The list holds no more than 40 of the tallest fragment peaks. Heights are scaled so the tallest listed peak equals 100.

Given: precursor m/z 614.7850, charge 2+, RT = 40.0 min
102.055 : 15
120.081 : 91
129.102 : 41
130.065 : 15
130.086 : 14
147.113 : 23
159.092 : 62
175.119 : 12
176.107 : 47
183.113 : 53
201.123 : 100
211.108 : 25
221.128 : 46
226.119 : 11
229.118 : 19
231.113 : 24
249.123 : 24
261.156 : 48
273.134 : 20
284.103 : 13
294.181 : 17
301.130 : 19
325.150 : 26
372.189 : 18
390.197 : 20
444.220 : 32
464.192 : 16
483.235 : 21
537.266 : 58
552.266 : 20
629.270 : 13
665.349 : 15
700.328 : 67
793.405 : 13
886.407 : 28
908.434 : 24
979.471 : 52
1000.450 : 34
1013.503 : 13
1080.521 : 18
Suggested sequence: EVNWYFENK (confidence 99%)
Mods: none; Chemical formula: C58H77N13O17; Monoisotopic mass: 1227.5560 Da; Precursor error: -0.5 ppm; Share of listed intensity explained: 61%; Backbone bonds with an ion: 7 of 8; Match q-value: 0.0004; Protein: Titin (TTN, Q8WZ42); Location: 4317-4325; Protein's organism: Homo sapiens; Order taken from the database: E1-V2
Matched peaks: 147.113 -> y1, 261.156 -> y2, 390.197 -> y3, 537.266 -> y4, 700.328 -> y5, 886.407 -> y6, 1000.450 -> y7, 229.118 -> b2, 129.102 -> y1-H2O, 130.086 -> y1-NH3, 372.189 -> y3-H2O, 211.108 -> b2-H2O, 325.150 -> b3-H2O, 102.055 -> a1, 201.123 -> a2, 273.134 -> int NW-CO, 301.130 -> int NW, 464.192 -> int NWY, 120.081 -> F immonium, 159.092 -> W immonium

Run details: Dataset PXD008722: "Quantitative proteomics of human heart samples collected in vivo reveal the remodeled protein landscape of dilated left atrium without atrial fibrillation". The sample was taken from Homo sapiens. Conditions of this sample: material: right atrium biopsy; clinical group: mitral valve regurgitation; fraction: 10. For digestion, trypsin was used. Instrument: Q Exactive; fragmentation: HCD.